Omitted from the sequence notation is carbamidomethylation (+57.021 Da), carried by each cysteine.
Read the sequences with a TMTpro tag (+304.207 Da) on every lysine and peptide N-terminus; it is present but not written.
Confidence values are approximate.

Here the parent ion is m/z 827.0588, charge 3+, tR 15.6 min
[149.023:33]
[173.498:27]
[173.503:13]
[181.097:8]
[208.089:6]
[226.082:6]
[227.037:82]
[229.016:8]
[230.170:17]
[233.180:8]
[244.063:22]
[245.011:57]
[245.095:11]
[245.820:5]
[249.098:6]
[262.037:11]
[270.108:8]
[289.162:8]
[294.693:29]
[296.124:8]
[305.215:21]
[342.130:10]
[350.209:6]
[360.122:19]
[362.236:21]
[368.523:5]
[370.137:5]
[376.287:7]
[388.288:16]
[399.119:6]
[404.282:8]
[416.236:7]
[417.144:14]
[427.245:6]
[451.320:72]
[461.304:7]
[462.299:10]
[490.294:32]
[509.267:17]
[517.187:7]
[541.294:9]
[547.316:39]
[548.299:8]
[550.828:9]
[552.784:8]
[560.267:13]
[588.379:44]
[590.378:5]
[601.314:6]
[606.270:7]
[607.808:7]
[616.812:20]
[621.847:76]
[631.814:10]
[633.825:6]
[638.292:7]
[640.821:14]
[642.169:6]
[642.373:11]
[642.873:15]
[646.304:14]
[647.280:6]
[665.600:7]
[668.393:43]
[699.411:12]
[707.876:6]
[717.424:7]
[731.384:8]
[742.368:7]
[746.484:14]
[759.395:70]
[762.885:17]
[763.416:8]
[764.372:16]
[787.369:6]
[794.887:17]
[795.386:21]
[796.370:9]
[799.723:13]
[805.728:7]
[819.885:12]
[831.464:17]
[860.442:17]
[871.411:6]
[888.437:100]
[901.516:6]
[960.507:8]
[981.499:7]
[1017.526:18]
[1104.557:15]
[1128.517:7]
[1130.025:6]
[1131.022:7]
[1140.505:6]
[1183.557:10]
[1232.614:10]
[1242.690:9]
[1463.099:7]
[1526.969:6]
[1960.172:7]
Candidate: GQGPDEPM(+15.99)DGASGENEHK (confident)
Mods: oxidation on M8
Formula: C89[13C]14H161N25[15N]4O39S
Precursor error: -1.3 ppm
Cleavages seen: 13 of 17
Protein match: Inositol 1,4,5-trisphosphate-gated calcium channel ITPR1 (Itpr1, P29994)
Explained peaks: 888.437 -> b6, 451.320 -> y1, 759.395 -> b5, 588.379 -> y2, 547.316 -> b3, 490.294 -> b2, 294.693 -> y2(2+), 362.236 -> b1, 305.215 -> tag ion, 616.812 -> y9(2+), 360.122 -> int(PM(+15.99)D), 1017.526 -> y6, 509.267 -> y6(2+), 860.442 -> a6, 831.464 -> y4, 764.372 -> y12-64(2+), 1104.557 -> y7, 417.144 -> int(PM(+15.99)DG), 699.411 -> y3-18, 462.299 -> a2, 1183.557 -> b9-64, 342.130 -> int(PDE), 1232.614 -> y9, 796.370 -> y12(2+), 960.507 -> y5, 270.108 -> int(GPD), 552.784 -> y7(2+), 742.368 -> b5-17, 416.236 -> y4(2+), 717.424 -> y3, 607.808 -> y9-18(2+), 805.728 -> prec-64(3+), 871.411 -> b6-17, 787.369 -> y12-18(2+), 350.209 -> y3-18(2+)

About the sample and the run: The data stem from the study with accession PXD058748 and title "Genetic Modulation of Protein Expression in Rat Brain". The biological source of the sample is Rattus norvegicus. The digesting enzyme was trypsin. Instrument and fragmentation method: Orbitrap Fusion, HCD.